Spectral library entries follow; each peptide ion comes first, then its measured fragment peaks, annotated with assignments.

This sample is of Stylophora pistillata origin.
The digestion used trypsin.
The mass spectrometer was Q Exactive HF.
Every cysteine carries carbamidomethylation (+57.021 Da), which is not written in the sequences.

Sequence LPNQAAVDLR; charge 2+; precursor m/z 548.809
103.380  80;
120.081  328;
129.102  88;
175.119  112 y1;
180.640  97;
211.692  83;
212.103  148 internal PN;
288.202  999 y2;
340.160  89 internal PNQ;
492.264  288 y9 2+;
502.295  138 y4;
511.329  99;
573.333  118 y5;
644.370  390 y6;
772.426  160 y7;
782.418  92;
886.471  305 y8
Certainty: 0.99

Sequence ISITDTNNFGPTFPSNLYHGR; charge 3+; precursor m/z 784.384
103.334  98;
116.657  60;
120.081  467 imm(F);
129.102  212;
132.726  73;
136.076  200 imm(Y);
148.060  66;
152.367  60;
159.076  56;
169.097  57;
169.134  147;
173.128  178 a2;
175.119  137 y1;
176.706  69;
197.129  135 internal IT-H2O;
201.123  249 b2;
215.140  94 internal IT;
217.082  63 internal TD;
226.155  56;
229.118  60;
232.140  158 y2;
238.119  86;
244.165  78;
249.124  68 internal TF;
251.103  65;
261.145  198;
288.204  65;
296.197  86 b3-H2O;
298.638  53;
341.182  70;
369.175  66;
369.199  150 y3;
440.250  59;
454.265  55;
457.264  187;
472.239  212 y8 2+;
521.072  53;
525.303  64;
532.261  181 y4;
545.775  61 y9 2+;
561.299  52;
601.317  65;
644.827  59 y11 2+;
700.385  71;
701.391  76;
719.370  61;
759.387  85 y6;
827.893  58;
829.552  54;
846.424  137 y7;
926.452  72 y8-NH3;
943.474  999 y8;
967.521  76;
969.455  58;
982.565  95;
1019.965  153;
1090.542  178 y9;
1191.567  56;
1288.643  229 y11;
1345.665  300 y12;
1365.418  55;
1462.020  55;
2349.105  85;
2349.478  65
Certainty: 0.99

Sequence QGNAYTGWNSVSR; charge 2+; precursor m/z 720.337
129.102  98;
168.076  98 b2-H2O;
175.118  92 y1;
186.087  84 b2;
188.521  66;
215.689  80;
215.702  91;
215.720  110;
215.730  89;
262.152  77 y2;
283.103  693 b3-NH3;
300.130  236 b3;
326.146  125;
354.139  478 b4-NH3;
371.167  76 b4;
448.251  75 y4;
472.182  99;
562.294  131 y5;
702.820  129;
711.330  486 prec-H2O 2+;
748.367  81 y6;
805.390  541 y7;
906.439  999 y8;
1069.499  542 y9;
1140.541  356 y10
Certainty: 0.99